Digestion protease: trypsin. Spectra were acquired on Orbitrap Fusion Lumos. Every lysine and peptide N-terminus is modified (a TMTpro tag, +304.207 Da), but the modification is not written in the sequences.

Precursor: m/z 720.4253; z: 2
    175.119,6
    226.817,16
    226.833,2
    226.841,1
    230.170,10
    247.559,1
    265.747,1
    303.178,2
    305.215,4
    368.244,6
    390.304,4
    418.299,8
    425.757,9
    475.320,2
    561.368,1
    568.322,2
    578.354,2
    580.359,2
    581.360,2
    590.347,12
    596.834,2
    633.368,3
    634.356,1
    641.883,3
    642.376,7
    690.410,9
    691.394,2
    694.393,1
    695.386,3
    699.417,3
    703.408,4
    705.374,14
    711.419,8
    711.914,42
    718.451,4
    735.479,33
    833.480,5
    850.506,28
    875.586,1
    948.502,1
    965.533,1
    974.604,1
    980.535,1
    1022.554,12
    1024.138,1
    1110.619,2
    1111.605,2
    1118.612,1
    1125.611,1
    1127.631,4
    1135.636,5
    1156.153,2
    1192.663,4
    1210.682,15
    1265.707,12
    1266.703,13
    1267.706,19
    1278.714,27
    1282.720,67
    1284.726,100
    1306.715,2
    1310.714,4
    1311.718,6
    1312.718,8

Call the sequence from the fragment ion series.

The neutral mass calculated from the precursor m/z 720.4253 and charge 2+ is 1438.836 Da.

y-ion ladder, read starting at the C-terminus, from H2O plus a proton (19.018):
y1 175.119: +156.101 = R
y2 303.178: +128.059 = Q
y3 735.479: +432.301 = K(+304.21)
y4 850.506: +115.027 = D
y5 965.533: +115.027 = D
y6 1022.554: +57.021 = G
From the last y ion to the whole peptide (MH+): 417.29 = L/I with the terminal +304.21

b ladder, read from the N-terminal end, beginning with a proton (1.007):
b1 418.299: +417.292 = L/I with the terminal +304.21
b2 475.320: +57.021 = G
b3 590.347: +115.027 = D
b4 705.374: +115.027 = D
From: last b ion; to: whole peptide (MH+ - H2O); difference: 716.46 = a gap (residues unknown)

LGDDKQR matches; calculated mass 1438.839 Da. The steps do not tell L from I, so the letters chosen there are not shown by the ladders.

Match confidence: 99%
Fragment assignments: 175.119 (y1+) | 303.178 (y2+) | 305.215 (tag ion) | 390.304 (a1+) | 418.299 (b1+) | 425.757 (y4++) | 475.320 (b2+) | 590.347 (b3+) | 633.368 (b6++) | 705.374 (b4+) | 711.419 (precursor-H2O++) | 711.914 (precursor-NH3++) | 718.451 (y3-NH3+) | 735.479 (y3+) | 833.480 (y4-NH3+) | 850.506 (y4+) | 948.502 (y5-NH3+) | 965.533 (y5+) | 1022.554 (y6+)